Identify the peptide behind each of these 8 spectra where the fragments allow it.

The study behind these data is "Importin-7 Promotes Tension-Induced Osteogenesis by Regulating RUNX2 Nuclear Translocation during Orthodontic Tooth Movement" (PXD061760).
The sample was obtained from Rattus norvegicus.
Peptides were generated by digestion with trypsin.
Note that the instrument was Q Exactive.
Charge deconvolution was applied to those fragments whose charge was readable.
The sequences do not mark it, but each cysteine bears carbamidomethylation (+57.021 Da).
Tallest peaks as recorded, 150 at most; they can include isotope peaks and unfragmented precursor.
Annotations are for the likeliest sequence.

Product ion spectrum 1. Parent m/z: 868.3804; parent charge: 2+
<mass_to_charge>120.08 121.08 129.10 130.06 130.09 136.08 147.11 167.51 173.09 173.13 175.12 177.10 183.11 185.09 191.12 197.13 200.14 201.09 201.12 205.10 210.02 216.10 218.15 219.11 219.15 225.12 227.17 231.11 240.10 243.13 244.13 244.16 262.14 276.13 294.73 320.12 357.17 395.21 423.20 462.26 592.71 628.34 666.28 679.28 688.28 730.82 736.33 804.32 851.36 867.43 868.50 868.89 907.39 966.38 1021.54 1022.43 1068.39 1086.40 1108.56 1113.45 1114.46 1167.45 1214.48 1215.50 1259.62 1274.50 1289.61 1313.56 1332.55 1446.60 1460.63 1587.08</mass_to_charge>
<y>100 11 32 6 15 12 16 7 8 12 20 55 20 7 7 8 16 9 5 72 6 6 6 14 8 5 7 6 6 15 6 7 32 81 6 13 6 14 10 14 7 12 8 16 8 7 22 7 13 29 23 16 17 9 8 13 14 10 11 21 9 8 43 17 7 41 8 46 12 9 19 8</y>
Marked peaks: y1 at 147.11, y2 at 262.14, y4 at 462.26, y6 at 736.33, y7 at 851.36, y8 at 966.38, y9 at 1113.45, y10 at 1214.48, y11 at 1313.56, y12 at 1460.63, y12++ at 730.82, b2 at 205.10, b3 at 276.13, b4 at 423.20, b11 at 1274.50, b12++ at 688.28, y1-H2O at 129.10, y1-NH3 at 130.09, y2-H2O at 244.13, b12-H2O++ at 679.28, a2 at 177.10, a4 at 395.21, int. VT-CO at 173.13, int. VT-H2O at 183.11, int. FA-CO at 191.12, int. VT at 201.12, int. FA at 219.11, immonium F at 120.08, immonium F iso1 at 121.08
Proposed peptide: GFAFVTFDDHDTVDK plus a sodium ion in place of a proton (+21.982 Da), site not determined (0.90)
Observed mass: 1734.746 Da

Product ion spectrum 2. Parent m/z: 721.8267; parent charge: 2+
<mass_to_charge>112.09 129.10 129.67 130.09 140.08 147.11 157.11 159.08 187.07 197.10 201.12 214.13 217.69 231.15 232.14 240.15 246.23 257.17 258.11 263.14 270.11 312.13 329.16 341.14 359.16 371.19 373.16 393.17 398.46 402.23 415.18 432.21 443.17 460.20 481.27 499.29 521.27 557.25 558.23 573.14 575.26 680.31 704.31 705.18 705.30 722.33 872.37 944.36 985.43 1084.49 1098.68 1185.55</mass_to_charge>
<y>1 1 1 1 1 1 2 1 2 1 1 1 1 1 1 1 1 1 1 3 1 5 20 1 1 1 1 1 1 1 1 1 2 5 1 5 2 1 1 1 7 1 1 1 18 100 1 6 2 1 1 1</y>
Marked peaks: y1 at 147.11, y4 at 402.23, y5 at 499.29, y9 at 985.43, y10 at 1084.49, y11 at 1185.55, b2 at 187.07, b3 at 258.11, b4 at 359.16, b9 at 944.36, y1-H2O at 129.10, y1-NH3 at 130.09, y2-NH3 at 201.12, y5-H2O at 481.27, b4-H2O at 341.14, a2 at 159.08
Proposed peptide: GEATVSFDDPPSAK and a sodium ion in place of a proton (+21.982 Da), position not fixed by the fragments (0.90)
Observed mass: 1441.639 Da

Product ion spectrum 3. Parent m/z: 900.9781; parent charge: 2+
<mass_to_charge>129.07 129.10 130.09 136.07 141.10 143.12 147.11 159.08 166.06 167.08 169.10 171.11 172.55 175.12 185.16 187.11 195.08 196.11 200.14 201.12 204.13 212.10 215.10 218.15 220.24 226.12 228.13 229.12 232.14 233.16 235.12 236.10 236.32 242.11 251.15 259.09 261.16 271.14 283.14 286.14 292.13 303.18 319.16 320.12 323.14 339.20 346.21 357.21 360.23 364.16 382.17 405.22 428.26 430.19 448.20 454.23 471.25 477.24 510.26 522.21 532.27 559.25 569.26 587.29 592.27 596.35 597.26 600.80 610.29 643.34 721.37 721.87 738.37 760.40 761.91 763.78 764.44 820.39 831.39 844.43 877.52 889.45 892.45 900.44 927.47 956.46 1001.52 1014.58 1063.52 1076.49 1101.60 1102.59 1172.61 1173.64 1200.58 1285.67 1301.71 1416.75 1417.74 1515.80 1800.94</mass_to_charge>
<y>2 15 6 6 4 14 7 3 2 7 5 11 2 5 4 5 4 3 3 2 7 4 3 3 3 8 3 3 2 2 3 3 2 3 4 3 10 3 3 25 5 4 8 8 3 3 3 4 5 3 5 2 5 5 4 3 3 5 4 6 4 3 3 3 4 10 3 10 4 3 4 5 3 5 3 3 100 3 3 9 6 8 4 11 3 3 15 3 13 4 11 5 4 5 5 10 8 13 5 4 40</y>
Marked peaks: y1 at 147.11, y2 at 261.16, y3 at 360.23, y7 at 889.45, y9 at 1101.60, y11 at 1301.71, y12 at 1416.75, y13 at 1515.80, b2 at 171.11, b3 at 286.14, b10 at 1063.52, b11 at 1200.58, b11++ at 600.80, b13++ at 721.37, y1-H2O at 129.10, y1-NH3 at 130.09, y4-NH3 at 471.25, b6-H2O at 569.26, b14-H2O++ at 761.91, a2 at 143.12, p-NH3++ at 892.45, p at 1800.94
Proposed peptide: GLDVDSLVIEHIQVNK with a sodium ion in place of a proton (+21.982 Da); the site is not settled (0.90)
Observed mass: 1799.942 Da

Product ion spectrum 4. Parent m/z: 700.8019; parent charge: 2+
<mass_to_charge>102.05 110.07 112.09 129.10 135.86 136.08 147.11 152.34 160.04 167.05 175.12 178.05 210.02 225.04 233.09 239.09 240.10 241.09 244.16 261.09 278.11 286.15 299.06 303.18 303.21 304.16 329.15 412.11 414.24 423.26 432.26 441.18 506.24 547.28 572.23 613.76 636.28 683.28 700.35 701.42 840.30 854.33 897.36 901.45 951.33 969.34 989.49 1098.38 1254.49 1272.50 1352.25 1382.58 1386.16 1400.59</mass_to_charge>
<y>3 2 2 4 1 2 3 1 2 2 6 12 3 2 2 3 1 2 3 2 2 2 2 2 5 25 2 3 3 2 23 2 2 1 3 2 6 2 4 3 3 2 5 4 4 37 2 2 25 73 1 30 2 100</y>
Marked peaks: y1 at 147.11, y2 at 303.21, y3 at 432.26, y4 at 547.28, y8 at 989.49, y10++ at 636.28, b2 at 261.09, b3 at 412.11, b7 at 854.33, b8 at 969.34, b9 at 1098.38, b10 at 1254.49, y1-H2O at 129.10, y3-H2O at 414.24, b8-H2O at 951.33, a1 at 102.05, a2 at 233.09, p at 1400.59, immonium R-NH3 at 112.09
Proposed peptide: EMEAELEDERK plus a sodium ion in place of a proton (+21.982 Da), site not determined (0.90)
From protein: Myosin-9 (Myh9, Q62812)
Protein positions: 1594-1604
Observed mass: 1399.589 Da

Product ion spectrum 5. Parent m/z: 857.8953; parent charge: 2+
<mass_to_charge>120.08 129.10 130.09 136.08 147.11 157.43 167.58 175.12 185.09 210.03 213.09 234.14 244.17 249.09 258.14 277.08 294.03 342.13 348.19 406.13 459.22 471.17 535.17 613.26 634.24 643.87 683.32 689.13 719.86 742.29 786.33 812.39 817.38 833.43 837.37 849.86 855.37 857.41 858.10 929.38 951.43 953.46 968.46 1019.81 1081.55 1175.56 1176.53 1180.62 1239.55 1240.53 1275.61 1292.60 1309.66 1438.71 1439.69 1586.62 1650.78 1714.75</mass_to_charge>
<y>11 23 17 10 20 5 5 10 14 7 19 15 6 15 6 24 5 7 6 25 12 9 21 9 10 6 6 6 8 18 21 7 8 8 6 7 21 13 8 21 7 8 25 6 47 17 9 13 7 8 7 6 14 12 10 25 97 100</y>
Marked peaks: y1 at 147.11, y2 at 234.14, y3 at 348.19, y5 at 613.26, y6 at 742.29, y7 at 855.37, y8 at 968.46, y9 at 1081.55, y10 at 1180.62, y11 at 1309.66, y12 at 1438.71, y12++ at 719.86, b2 at 277.08, b3 at 406.13, b4 at 535.17, b5 at 634.24, b10 at 1239.55, y1-H2O at 129.10, y1-NH3 at 130.09, y4-NH3 at 459.22, y7-H2O at 837.37, y8-NH3 at 951.43, b2-CH4SO at 213.09, b3-CH4SO at 342.13, b4-CH4SO at 471.17, b6-CH4SO at 683.32, a2 at 249.09
Proposed peptide: M(+15.99)EEEVLLLEDQNSK, carrying a sodium ion in place of a proton (+21.982 Da) at an undetermined site (0.90)
From protein: Myosin-10 (Myh10, Q9JLT0)
Protein positions: 983-996
Observed mass: 1713.776 Da

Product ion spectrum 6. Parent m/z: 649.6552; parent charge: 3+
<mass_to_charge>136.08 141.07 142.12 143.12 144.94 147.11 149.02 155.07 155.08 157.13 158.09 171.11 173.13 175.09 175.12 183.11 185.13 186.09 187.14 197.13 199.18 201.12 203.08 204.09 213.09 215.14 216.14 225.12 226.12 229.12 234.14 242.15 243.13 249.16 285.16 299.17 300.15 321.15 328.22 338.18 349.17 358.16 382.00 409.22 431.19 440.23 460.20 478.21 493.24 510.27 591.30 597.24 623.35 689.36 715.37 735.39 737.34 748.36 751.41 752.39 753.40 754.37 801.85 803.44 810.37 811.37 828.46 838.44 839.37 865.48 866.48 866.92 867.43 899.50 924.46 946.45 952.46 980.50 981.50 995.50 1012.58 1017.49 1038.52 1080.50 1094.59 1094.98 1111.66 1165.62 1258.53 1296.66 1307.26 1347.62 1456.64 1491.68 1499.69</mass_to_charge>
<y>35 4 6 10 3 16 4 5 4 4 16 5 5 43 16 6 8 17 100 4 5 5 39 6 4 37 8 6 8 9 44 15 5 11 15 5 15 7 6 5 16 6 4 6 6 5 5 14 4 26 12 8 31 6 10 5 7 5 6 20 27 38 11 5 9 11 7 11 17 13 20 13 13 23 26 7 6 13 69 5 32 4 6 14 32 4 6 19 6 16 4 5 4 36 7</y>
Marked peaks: no assignments
Proposed peptide: unidentified
Observed mass: 1945.944 Da

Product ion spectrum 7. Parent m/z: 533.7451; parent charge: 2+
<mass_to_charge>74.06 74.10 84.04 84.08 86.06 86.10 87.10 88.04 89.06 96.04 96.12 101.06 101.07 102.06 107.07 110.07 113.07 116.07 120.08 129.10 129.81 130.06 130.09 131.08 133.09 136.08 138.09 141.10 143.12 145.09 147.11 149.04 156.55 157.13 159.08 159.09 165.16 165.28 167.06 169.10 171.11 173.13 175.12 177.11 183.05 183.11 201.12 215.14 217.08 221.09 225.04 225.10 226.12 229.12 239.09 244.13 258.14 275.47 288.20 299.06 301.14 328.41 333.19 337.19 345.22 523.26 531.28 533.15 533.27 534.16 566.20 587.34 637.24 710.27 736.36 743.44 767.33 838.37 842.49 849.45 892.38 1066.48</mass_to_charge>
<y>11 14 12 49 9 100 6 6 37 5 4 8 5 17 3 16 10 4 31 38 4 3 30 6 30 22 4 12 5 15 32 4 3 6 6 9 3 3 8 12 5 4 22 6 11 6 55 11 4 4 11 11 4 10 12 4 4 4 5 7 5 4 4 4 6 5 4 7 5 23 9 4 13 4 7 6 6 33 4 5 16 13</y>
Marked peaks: y1 at 147.11, y2 at 333.19, y6 at 767.33, y7 at 838.37, b2 at 229.12, b5 at 566.20, b6 at 637.24, y1-H2O at 129.10, y1-NH3 at 130.09, a1 at 88.04, a2 at 201.12, p at 1066.48, immonium K-NH3 at 84.08, immonium L/I at 86.10, immonium W at 159.09, immonium L/I iso1 at 87.10
Proposed peptide: DLAEDAPWK with a sodium ion in place of a proton (+21.982 Da) (unlocalised) (0.90)
Observed mass: 1065.476 Da

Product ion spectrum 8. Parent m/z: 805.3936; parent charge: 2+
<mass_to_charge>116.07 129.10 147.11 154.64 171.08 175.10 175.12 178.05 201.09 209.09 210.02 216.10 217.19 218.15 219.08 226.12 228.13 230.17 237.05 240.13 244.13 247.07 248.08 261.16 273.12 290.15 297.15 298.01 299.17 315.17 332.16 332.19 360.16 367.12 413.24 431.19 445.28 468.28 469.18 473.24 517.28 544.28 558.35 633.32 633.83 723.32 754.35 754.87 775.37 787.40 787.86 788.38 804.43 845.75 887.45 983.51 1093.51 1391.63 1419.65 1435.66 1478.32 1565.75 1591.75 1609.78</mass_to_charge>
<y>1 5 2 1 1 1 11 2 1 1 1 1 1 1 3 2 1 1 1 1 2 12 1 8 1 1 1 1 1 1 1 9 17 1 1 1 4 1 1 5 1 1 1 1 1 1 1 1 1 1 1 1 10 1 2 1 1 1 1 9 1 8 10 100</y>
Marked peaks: y1 at 175.12, y2 at 290.15, y7 at 887.45, y10++ at 633.32, y12++ at 754.87, b2 at 216.10, b6 at 723.32, b9 at 1093.51, b12 at 1435.66, y2-NH3 at 273.12, p at 1609.78
Proposed peptide: TNEKVELQELNDR with a sodium ion in place of a proton (+21.982 Da); the site is not settled (0.40)
Observed mass: 1608.773 Da